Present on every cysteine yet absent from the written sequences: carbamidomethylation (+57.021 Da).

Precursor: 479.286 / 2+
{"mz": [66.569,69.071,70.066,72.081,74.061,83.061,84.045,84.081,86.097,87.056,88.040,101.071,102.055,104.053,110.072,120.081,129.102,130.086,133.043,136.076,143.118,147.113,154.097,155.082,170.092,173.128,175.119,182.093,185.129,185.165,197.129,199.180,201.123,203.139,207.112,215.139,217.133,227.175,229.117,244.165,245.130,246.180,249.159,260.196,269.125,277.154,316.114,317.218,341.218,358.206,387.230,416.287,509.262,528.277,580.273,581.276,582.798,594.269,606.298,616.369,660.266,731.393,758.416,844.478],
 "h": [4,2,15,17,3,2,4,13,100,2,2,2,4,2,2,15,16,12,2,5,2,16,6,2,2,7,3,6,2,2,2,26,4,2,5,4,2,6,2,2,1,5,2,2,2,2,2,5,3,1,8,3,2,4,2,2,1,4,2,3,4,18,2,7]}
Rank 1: ILDAEVGLK
Chance of being right: 0.99
Modified residues: none; Calculated mass: 956.5542 Da; Explained intensity: 63%; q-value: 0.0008; Protein's organism: Giardia intestinalis; Neutral mass: 956.557 Da
Fragment assignments:
- 72.081: immonium V
- 84.045: immonium E-H2O
- 84.081: immonium K-NH3
- 86.097: immonium L/I
- 88.040: immonium D
- 102.055: immonium E
- 129.102: y1-H2O
- 130.086: y1-NH3
- 147.113: y1
- 199.180: a2
- 201.123: int. LD-CO
- 227.175: b2
- 229.117: int. LD
- 260.196: y2
- 316.114: int. DAE
- 317.218: y3
- 416.287: y4
- 616.369: y6
- 731.393: y7
- 844.478: y8

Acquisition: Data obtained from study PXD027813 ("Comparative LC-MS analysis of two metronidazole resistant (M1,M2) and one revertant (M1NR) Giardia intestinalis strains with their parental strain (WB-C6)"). The biological source of the sample is Giardia lamblia ATCC 50803. Sample conditions: material: trophozoite cells; medium: TYI-S-33; strain: WB-C6; genotype: parental, metronidazole sensitive. Digest: trypsin. Instrument used: Q Exactive Plus. Fragmentation used: HCD.